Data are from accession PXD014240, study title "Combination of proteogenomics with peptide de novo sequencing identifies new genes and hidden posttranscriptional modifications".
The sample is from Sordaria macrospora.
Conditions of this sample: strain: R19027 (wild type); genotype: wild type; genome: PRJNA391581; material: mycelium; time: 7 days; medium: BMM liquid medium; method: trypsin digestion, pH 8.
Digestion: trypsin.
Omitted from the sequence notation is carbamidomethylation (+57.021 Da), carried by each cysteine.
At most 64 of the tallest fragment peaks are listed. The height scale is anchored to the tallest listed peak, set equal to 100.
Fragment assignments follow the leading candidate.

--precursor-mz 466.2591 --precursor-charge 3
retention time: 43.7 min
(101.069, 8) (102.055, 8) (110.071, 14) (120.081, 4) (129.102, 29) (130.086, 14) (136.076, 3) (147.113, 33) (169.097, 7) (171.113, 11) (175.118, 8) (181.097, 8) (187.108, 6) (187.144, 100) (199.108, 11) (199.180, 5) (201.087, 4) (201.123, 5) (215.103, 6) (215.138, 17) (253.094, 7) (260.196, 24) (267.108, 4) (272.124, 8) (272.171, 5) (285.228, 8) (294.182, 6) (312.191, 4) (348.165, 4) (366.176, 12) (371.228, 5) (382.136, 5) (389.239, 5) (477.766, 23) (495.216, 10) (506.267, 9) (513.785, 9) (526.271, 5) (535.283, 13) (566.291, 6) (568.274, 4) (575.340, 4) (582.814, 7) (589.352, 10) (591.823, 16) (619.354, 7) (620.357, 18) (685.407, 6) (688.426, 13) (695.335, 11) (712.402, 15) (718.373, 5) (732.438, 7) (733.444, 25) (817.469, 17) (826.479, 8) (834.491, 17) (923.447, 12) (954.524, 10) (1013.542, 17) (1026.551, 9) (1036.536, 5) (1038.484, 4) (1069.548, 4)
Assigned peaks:
147.11,y1
260.20,y2
389.24,y3
589.35,y5
688.43,y6
817.47,y7
954.52,y8
477.77,y8²⁺
1069.55,y9
535.28,y9²⁺
591.82,y10²⁺
215.14,b2
129.10,y1-H2O
130.09,y1-NH3
371.23,y3-H2O
526.27,y9-H2O²⁺
582.81,y10-H2O²⁺
187.14,a2
201.12,VT internal
253.09,DH internal
267.11,HE internal
366.18,IDH internal
382.14,DHE internal
495.22,IDHE internal
102.06,imm. E
110.07,imm. H
Best hit: TLIDHEVTVELK
Probability: 99%
Theoretical neutral mass: 1395.7609 Da | Precursor mass error: -3.9 ppm | Share of listed intensity explained: 57% | Bonds covered: 9 of 11 | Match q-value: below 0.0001